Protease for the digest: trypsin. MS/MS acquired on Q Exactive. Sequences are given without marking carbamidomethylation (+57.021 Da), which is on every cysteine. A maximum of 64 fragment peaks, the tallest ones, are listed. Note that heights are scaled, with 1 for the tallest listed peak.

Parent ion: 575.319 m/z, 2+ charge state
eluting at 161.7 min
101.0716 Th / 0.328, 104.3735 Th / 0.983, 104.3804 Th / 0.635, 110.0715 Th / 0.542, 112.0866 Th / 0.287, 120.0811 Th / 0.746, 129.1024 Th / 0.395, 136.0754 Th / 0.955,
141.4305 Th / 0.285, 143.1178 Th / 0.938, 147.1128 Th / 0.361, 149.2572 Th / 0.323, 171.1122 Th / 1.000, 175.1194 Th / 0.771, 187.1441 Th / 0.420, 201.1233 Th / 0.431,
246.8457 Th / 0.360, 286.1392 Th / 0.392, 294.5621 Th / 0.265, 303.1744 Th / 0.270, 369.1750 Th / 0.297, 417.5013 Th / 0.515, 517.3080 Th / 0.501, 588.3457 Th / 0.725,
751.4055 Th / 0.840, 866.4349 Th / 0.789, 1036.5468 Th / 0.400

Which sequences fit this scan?
LGLDYATLAGR, 99%

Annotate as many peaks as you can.
175.1194 (y(1)+) | 303.1744 (y(3)+) | 517.3080 (y(5)+) | 588.3457 (y(6)+) | 751.4055 (y(7)+) | 866.4349 (y(8)+) | 1036.5468 (y(10)+) | 171.1122 (b(2)+) | 143.1178 (a(2)+) | 286.1392 (internal GLD) | 112.0866 (immonium R-NH3) | 136.0754 (immonium Y)